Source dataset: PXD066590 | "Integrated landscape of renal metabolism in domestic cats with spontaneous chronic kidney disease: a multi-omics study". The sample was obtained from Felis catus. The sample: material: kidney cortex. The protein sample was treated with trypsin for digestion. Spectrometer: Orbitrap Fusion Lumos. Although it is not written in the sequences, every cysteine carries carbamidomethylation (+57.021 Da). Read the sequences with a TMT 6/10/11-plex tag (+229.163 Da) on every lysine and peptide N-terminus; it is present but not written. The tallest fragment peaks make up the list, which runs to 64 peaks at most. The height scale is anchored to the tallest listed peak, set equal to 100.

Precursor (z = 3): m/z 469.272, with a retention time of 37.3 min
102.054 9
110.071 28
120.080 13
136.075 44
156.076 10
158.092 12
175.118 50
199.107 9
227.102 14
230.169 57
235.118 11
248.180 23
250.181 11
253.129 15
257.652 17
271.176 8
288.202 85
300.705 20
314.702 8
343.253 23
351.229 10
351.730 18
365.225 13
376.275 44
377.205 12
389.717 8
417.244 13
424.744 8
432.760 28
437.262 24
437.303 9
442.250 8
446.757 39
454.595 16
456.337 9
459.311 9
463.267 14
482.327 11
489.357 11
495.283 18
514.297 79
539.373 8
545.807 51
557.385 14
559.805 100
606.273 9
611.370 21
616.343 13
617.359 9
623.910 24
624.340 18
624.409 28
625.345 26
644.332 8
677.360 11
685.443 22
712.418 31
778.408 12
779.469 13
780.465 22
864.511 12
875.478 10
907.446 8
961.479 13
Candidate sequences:
1. IRETYPELR: 99%
Monoisotopic mass: 1404.7928 Da
Matched intensity: 55%
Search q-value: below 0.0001
From protein: Sidoreflexin (SFXN1, A0ABI7ZQY0)
Organism: Felis catus
Observed mass: 1404.794 Da
Peak annotations: 102.054 -> imm E, 136.075 -> imm Y, 158.092 -> y1-NH3+, 175.118 -> y1+, 199.107 -> int. PE-CO, 227.102 -> int. PE, 230.169 -> cleaved tag, 250.181 -> b2++, 257.652 -> y4++, 271.176 -> y2-NH3+, 288.202 -> y2+, 314.702 -> b3++, 343.253 -> b1+, 365.225 -> b4++, 417.244 -> y3+, 446.757 -> b5++, 463.267 -> precursor-H2O+++, 482.327 -> b2-NH3+, 495.283 -> b6++, 514.297 -> y4+, 559.805 -> b7++, 611.370 -> b3-NH3+, 616.343 -> b8++, 677.360 -> y5+, 712.418 -> b4-NH3+, 778.408 -> y6+, 875.478 -> b5-NH3+, 907.446 -> y7+